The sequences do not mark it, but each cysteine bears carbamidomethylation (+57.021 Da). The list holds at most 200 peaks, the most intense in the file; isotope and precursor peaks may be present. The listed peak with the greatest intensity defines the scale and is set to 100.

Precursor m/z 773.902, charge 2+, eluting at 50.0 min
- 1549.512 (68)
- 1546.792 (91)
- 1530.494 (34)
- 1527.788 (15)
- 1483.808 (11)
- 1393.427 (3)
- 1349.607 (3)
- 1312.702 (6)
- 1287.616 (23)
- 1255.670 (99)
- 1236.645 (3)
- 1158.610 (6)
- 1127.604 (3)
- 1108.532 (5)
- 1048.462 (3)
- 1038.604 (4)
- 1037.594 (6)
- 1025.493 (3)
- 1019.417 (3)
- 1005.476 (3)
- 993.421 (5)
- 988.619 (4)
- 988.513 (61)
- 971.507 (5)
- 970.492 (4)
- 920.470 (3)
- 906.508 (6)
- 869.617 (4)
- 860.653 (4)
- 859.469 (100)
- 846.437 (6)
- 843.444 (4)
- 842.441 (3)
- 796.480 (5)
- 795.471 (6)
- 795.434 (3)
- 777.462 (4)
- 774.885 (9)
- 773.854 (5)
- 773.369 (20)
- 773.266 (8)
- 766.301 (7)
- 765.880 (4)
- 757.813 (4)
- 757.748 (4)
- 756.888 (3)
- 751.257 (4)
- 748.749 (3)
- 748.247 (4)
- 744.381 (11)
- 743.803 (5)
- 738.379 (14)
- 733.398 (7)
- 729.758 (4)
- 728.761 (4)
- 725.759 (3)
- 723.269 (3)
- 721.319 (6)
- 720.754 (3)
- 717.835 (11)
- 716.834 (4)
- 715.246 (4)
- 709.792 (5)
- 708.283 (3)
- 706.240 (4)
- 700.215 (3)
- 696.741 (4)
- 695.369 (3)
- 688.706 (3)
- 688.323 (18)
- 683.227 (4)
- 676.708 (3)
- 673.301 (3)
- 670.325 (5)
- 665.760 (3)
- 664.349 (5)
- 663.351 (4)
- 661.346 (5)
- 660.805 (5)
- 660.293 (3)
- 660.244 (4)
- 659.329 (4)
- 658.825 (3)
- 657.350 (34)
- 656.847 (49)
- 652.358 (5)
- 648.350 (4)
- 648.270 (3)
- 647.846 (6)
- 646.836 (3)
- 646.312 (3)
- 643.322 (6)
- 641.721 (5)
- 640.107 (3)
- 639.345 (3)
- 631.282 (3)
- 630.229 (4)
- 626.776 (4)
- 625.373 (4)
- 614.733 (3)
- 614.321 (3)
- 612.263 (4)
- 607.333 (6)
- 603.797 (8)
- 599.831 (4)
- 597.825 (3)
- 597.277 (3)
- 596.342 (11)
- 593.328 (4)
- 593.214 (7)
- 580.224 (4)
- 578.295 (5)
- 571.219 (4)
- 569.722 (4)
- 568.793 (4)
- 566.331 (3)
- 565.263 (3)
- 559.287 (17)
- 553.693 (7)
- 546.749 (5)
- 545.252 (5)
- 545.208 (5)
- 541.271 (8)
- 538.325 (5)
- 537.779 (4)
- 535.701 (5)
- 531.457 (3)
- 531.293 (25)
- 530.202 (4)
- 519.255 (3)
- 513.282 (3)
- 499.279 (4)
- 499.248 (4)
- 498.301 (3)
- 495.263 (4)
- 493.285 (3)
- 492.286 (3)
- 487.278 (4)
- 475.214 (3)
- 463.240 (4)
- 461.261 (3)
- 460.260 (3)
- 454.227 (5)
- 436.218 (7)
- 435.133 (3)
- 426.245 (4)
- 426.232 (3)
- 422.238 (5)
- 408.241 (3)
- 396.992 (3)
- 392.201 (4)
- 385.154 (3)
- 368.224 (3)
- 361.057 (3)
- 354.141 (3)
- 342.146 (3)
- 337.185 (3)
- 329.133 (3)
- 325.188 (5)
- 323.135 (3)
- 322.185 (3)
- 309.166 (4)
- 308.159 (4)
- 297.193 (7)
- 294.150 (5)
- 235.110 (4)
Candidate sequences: {"AYGPGIEPVGNVVM(ox)K": "almost certain, 99%"}
PTMs: oxidation on M14 | Explained intensity: 46% | Backbone bonds with an ion: 9 of 14 | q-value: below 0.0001 | Measured neutral mass: 1545.789 Da
Fragment annotation:
* 294.150 = y2+
* 492.286 = y4+
* 663.351 = y6+
* 859.469 = y8+
* 988.513 = y9+
* 1158.610 = y11+
* 1255.670 = y12+
* 1312.702 = y13+
* 656.847 = y13++
* 738.379 = y14++
* 235.110 = b2+
* 559.287 = b6+
* 688.323 = b7+
* 646.312 = y6-NH3+
* 795.471 = y8-CH4SO+
* 842.441 = y8-NH3+
* 970.492 = y9-H2O+
* 1037.594 = y10-CH4SO+
* 647.846 = y13-H2O++
* 541.271 = b6-H2O+
* 670.325 = b7-H2O+
* 1236.645 = b13-NH3+
* 531.293 = a6+
* 1546.792 = prec+
* 325.188 = GPGI internal
* 566.331 = PVGNVV internal
* 593.328 = PGIEPV internal
* 648.350 = y13-H2O++ isotope
* 657.350 = y13++ isotope
* 796.480 = y8-CH4SO+ isotope
* 1038.604 = y10-CH4SO+ isotope

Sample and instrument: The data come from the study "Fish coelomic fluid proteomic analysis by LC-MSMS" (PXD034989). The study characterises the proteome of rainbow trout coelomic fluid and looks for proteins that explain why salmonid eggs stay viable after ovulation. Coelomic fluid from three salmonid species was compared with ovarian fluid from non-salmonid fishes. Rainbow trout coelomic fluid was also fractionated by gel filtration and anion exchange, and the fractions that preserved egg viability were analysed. Protease for the digest: trypsin. Mass spectrometer used: timsTOF Pro.